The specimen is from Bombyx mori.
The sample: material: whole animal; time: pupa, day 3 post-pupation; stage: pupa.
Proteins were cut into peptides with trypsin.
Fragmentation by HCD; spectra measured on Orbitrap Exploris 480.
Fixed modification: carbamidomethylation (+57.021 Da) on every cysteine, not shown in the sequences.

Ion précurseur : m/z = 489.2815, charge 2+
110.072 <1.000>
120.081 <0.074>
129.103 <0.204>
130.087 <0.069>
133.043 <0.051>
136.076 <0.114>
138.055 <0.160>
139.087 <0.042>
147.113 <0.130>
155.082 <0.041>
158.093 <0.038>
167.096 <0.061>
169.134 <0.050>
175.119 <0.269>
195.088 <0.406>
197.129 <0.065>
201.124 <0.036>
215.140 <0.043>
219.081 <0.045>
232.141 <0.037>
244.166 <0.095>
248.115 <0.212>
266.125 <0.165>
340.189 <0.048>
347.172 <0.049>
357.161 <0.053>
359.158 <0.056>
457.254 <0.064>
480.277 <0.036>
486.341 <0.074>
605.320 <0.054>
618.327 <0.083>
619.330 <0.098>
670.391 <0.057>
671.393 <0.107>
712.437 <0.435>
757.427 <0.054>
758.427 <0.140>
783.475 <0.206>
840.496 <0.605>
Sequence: HGAPELVVR [near certain]
Monoisotopic mass: 976.5454 Da | Share of listed intensity explained: 63% | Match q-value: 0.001 | Protein: Transferrin (692564, O97158) | Protein positions: 364-372 | Observed mass: 976.548 Da | Peptide ends: one end was not made by the enzyme | Order taken from the database: P4-E5, L6-V8
Annotation: 110.072: H immonium, 158.093: y1-NH3, 167.096: a2, 175.119: y1, 195.088: b2, 248.115: b3-H2O, 266.125: b3, 340.189: int PEL, 480.277: parent-H2O^2, 486.341: y4, 712.437: y6, 783.475: y7, 840.496: y8